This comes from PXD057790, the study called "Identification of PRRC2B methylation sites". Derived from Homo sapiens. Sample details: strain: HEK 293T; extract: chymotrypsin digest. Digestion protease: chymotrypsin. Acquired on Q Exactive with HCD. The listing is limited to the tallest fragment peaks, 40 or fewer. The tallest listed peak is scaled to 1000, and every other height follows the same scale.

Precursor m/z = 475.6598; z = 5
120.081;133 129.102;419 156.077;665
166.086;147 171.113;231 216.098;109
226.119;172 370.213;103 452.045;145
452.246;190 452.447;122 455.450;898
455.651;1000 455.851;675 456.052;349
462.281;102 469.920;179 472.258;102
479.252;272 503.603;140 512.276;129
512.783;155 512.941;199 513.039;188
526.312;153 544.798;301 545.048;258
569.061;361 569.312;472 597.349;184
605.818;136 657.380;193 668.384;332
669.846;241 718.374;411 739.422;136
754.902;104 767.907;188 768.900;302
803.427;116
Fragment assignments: 455.651 (y21(5+) isotope), 455.450 (y21(5+)), 455.851 (y21(5+) 2nd isotope), 156.077 (y1), 456.052 (y21(5+) 3rd isotope), 668.384 (y6), 768.900 (b14(2+)), 171.113 (a2), 512.941 (b14(3+)), 597.349 (y5), 526.312 (y4), 739.422 (y7), 370.213 (y7(2+)), 472.258 (precursor-17(5+))
Assignment: TPQGQRDLDRIAGQVAAANKKH
Reliability: 90%
Elemental formula: C99H168N36O32
Theoretical neutral mass: 2373.2625 Da
Error: +0.0 ppm
Explained intensity: 50%
Observed mass: 2373.263 Da